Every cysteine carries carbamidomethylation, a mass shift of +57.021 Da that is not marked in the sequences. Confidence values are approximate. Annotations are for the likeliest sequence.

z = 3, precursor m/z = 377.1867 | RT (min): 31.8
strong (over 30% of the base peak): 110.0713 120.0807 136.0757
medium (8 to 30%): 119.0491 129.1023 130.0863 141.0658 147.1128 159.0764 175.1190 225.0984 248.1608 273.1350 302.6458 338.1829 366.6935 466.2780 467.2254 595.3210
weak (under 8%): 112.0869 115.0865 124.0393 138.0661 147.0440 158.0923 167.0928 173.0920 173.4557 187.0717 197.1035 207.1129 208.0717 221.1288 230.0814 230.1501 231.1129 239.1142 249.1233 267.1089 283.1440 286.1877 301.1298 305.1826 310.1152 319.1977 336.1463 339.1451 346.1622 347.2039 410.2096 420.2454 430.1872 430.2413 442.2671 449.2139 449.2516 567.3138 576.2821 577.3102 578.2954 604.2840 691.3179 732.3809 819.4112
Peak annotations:
| m/z | ion |
|---|---|
| 110.0713 | imm. H |
| 112.0869 | imm. R-NH3 |
| 120.0807 | imm. F |
| 129.1023 | y_1-H2O |
| 130.0863 | y_1-NH3 |
| 136.0757 | imm. Y |
| 147.1128 | y_1 |
| 197.1035 | SH-CO internal |
| 225.0984 | SH internal |
| 239.1142 | HE-CO internal |
| 267.1089 | HE internal |
| 283.1440 | a_2 |
| 286.1877 | y_2-NH3 |
| 366.6935 | y_5(2+) |
| 410.2096 | y_6(2+) |
| 449.2139 | EYR internal |
| 449.2516 | y_3-NH3 |
| 466.2780 | y_3 |
| 577.3102 | y_4-H2O |
| 578.2954 | y_4-NH3 |
| 595.3210 | y_4 |
| 732.3809 | y_5 |
| 819.4112 | y_6 |
Candidates, best first:
* YFSHEYRK 99%
Mass error: +2.7 ppm
Bond coverage: 5 of 7
From protein: Precorrin-4 C(11)-methyltransferase (cobM, D5R9Z9)
Position in protein: 246-253
Observed mass: 1128.538 Da
Residues the ladder does not order: Y1-F2, Y6-R7

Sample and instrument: Material from Fusobacterium nucleatum subsp. nucleatum ATCC 23726 was analysed. Recorded for this sample: strain: ATCC 23726; material: cells; genome: NZ_CP028109.1. Proteins were digested with trypsin. Fragment spectra were generated by HCD and measured on Orbitrap Fusion.